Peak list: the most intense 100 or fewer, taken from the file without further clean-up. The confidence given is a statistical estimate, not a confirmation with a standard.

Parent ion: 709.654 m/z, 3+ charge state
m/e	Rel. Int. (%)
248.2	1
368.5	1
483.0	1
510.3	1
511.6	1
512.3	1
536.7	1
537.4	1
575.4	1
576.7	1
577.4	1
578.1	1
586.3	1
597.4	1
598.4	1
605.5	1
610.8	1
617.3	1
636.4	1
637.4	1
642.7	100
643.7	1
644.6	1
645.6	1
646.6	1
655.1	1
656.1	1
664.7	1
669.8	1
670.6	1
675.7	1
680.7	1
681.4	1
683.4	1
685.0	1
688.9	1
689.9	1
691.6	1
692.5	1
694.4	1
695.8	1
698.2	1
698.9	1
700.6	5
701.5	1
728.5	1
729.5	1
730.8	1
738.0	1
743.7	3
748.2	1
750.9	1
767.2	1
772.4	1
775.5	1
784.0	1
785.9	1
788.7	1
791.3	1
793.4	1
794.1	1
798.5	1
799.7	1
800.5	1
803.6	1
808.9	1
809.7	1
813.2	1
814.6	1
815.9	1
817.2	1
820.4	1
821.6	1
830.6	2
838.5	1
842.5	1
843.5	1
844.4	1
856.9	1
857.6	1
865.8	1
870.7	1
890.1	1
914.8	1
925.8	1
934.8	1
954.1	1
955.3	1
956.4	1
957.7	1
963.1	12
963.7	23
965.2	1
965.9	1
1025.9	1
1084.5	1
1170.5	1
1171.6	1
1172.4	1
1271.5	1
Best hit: SDPDNLFETDEEGFERVK (60%)
Measured neutral mass: 2125.940 Da
Fragment assignments:
  743.7 y12++
  963.1 y16++
  642.7 y16+++

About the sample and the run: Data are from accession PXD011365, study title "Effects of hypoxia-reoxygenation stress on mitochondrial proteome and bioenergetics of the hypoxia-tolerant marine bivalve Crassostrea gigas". The sample was taken from Magallana gigas. For digestion, trypsin was used. Fragmentation: CID. Fragments were measured at unit resolution, so match them within 0.5 m/z.